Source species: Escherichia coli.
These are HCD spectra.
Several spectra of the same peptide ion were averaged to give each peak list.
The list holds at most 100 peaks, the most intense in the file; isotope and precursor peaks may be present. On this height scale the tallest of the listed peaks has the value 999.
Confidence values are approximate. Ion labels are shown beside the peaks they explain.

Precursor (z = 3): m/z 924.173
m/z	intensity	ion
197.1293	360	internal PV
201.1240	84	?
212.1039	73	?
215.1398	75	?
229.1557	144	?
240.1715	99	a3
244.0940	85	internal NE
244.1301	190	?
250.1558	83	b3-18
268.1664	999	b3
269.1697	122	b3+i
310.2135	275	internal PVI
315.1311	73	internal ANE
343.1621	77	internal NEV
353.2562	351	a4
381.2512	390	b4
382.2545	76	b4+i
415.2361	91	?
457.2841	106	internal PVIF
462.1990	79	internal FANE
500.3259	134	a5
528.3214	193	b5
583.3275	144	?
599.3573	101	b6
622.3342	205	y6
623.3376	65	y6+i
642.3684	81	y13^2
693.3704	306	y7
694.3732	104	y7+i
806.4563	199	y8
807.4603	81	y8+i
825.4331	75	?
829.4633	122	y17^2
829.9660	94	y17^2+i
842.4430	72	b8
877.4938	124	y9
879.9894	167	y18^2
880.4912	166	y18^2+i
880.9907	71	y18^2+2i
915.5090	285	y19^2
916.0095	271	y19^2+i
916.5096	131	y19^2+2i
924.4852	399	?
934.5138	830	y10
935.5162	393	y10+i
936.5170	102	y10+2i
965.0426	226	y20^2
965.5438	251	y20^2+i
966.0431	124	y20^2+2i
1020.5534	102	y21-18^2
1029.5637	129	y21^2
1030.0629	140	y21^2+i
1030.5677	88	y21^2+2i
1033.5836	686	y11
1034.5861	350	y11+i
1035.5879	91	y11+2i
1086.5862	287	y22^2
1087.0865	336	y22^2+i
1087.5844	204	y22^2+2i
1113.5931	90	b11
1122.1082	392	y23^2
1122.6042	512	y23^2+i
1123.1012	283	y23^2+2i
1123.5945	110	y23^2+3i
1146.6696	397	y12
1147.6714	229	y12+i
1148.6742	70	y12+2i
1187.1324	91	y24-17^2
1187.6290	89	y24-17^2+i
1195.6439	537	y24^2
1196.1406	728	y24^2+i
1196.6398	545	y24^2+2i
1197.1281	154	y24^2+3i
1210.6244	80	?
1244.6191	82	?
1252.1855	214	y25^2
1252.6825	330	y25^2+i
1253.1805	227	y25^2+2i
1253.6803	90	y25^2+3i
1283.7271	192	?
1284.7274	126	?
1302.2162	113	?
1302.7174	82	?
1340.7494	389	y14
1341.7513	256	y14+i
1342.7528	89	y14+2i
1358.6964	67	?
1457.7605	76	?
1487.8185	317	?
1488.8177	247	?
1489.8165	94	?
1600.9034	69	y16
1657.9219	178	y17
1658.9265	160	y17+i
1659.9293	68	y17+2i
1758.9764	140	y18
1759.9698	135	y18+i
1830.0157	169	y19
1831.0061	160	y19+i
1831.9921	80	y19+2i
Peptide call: APVIFANEVATGLFGHLVGAIAGGAVYR
Chance of being right: 99%
Molecular formula: C129H200N34O34 | Theoretical neutral mass: 2769.4966 Da | Share of listed intensity explained: 86% | Residues whose order the peaks leave open: A1-V3, L13-F14, G23-R28